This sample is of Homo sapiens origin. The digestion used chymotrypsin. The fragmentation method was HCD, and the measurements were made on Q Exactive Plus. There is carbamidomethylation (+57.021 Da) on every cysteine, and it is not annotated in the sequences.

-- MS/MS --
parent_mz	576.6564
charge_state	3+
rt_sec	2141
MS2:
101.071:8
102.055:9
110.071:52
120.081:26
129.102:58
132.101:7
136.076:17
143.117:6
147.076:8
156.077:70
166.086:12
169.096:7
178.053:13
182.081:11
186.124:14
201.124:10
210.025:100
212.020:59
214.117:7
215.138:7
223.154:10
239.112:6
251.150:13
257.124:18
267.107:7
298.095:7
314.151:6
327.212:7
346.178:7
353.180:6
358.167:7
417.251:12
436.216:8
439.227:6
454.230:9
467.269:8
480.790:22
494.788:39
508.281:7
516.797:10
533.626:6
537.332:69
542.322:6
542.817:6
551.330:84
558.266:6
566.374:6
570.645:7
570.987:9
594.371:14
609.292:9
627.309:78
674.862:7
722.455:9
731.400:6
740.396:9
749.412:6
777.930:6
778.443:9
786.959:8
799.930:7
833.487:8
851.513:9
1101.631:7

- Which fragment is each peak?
  y(1) (156.077), y(2) (257.124), y(3) (358.167), y(6) (627.309), y(7) (740.396), y(8)²⁺ (439.227), b(3) (327.212), b(6) (594.371), b(7) (722.455), b(8) (851.513), b(9)²⁺ (494.788), b(10) (1101.631), b(10)²⁺ (551.330), b(15)²⁺ (786.959), y(2)-H2O (239.112), y(6)-H2O (609.292), b(8)-H2O (833.487), b(8)-H2O²⁺ (417.251), b(10)-H2O²⁺ (542.322), b(10)-NH3²⁺ (542.817), b(15)-H2O²⁺ (777.930), b(15)-NH3²⁺ (778.443), a(2) (143.117), a(6) (566.374), precursor-H2O³⁺ (570.645), precursor-NH3³⁺ (570.987), int HL-CO (223.154), int HL (251.150), int EH (267.107), E immonium (102.055), H immonium (110.071)

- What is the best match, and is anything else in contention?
  GLRGPIKEHLPTATTH
ID confidence: confident